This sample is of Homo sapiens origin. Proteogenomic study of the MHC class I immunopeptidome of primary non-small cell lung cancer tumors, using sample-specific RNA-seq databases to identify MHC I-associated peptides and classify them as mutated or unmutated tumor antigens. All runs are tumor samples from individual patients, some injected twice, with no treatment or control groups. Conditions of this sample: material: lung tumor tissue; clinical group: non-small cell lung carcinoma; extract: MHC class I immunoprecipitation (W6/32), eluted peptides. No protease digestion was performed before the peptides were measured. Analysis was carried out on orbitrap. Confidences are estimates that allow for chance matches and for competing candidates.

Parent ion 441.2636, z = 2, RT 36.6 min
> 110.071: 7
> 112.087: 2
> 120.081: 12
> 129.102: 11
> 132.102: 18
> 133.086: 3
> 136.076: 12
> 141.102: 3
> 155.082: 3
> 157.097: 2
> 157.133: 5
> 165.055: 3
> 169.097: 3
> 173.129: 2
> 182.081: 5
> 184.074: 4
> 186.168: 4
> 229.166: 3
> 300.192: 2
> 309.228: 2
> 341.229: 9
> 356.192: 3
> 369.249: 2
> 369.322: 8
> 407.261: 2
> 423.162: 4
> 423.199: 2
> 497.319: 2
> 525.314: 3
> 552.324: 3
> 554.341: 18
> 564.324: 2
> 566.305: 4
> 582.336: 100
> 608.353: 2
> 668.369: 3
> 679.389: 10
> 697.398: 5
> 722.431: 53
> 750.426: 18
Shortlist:
#1 ALRPSGPAL	0.99
PTMs: none
Molecular formula: C39H68N12O11
Calculated mass: 880.5131 Da
Error: -0.5 ppm
Observed mass: 880.513 Da
Interpreted peaks: b6 at 582.336 | a8 at 722.431 | y1 at 132.102 | b8 at 750.426 | a6 at 554.341 | b7 at 679.389 | b3 at 341.229 | a2 at 157.133 | y7 at 697.398 | int GP at 155.082 | int PA-CO at 141.102 | int PA at 169.097 | b5 at 525.314 | Imm-R-NH3 at 112.087 | b6-H2O at 564.324 | y3 at 300.192 | a5 at 497.319